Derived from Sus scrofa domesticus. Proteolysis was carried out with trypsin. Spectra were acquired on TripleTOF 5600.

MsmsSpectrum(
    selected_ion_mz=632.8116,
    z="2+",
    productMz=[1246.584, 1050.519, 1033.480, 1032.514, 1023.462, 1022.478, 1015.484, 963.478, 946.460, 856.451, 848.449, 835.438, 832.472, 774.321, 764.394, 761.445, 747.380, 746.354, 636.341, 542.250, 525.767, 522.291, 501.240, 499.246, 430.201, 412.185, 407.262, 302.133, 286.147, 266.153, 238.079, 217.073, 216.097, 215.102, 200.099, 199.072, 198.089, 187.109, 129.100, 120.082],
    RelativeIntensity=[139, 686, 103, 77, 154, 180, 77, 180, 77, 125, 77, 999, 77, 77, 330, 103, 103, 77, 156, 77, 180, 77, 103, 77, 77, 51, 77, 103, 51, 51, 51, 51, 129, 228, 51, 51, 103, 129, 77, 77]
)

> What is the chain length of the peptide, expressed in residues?
11 residues in total.

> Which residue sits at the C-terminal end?
The residue is lysine (K).

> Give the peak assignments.
120.082 (immonium F) | 187.109 (a2) | 215.102 (b2) | 216.097 (internal-SQ) | 302.133 (b3) | 407.262 (y3) | 412.185 (b4-18) | 430.201 (b4) | 522.291 (y4) | 525.767 (y9^2) | 636.341 (y5) | 747.380 (y6-17) | 764.394 (y6) | 835.438 (y7) | 946.460 (y8-17) | 963.478 (y8) | 1032.514 (y9-18) | 1033.480 (y9-17) | 1050.519 (y9)

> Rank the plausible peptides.
DVSQAQNDLFK
Posterior probability: 99%

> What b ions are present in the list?
b2, b3 and b4.

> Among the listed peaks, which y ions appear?
y3, y4, y5, y6, y7, y8 and y9.

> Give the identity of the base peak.
At m/z 835.438: y7, corresponding to the last 7 residues (AQNDLFK), charge 1+.

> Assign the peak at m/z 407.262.
Identity of m/z 407.262: y3 - the last 3 residues (LFK), charge 1+.